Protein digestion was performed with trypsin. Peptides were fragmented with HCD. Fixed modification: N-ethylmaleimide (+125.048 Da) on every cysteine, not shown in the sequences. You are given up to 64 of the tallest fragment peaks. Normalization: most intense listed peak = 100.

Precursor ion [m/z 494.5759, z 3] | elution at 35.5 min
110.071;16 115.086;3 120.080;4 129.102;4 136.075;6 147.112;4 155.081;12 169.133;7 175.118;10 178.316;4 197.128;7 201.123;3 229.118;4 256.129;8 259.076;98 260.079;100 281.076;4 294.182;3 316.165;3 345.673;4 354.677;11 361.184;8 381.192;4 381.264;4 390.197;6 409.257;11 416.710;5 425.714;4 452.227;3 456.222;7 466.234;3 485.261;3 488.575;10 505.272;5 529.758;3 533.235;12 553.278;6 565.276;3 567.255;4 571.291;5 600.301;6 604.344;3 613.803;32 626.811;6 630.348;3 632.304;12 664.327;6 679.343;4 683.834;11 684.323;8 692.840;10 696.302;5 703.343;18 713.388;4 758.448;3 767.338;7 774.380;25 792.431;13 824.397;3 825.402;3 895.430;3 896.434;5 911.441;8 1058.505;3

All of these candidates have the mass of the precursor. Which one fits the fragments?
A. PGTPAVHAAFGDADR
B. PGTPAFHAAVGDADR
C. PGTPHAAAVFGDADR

B
A count of matched b and y ions gives 11 for A, 20 for B and 12 for C.

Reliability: 0.99
Matched peaks:
H immonium 110.071
F immonium 120.080
b2 155.081
y1 175.118
b3 256.129
PAF internal 316.165
b7-H2O++ 345.673
b7++ 354.677
y3 361.184
b8-H2O++ 381.192
b8++ 390.197
b9-H2O++ 416.710
b9++ 425.714
y9++ 456.222
precursor-H2O+++ 488.575
y10++ 529.758
y5 533.235
b6-H2O 553.278
y11++ 565.276
b6 571.291
y12++ 613.803
y6 632.304
y13++ 664.327
y14-H2O++ 683.834
y14-NH3++ 684.323
y14++ 692.840
y7 703.343
y8 774.380
y9 911.441
y10 1058.505